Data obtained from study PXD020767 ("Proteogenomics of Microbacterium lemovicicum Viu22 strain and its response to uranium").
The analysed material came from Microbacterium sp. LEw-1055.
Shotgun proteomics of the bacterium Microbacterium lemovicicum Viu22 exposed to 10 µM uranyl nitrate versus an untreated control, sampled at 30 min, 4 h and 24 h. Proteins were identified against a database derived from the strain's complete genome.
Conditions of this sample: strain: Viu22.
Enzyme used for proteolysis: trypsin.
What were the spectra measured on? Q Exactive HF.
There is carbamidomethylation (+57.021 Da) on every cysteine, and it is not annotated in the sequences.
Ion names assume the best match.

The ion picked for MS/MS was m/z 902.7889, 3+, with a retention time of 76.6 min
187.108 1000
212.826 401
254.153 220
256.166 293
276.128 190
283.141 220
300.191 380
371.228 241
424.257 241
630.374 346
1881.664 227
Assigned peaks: {"b2": 187.108, "LAA internal": 256.166, "GQP internal": 283.141, "b3": 300.191, "b4": 371.228, "b5-18": 424.257, "y5": 630.374}
First choice: SVLAAATGQPTPEGGYAGGYIDELGRR
Probability: 60%
Lower-ranked matches: another sequence or form (40%)
Precursor neutral mass: 2705.345 Da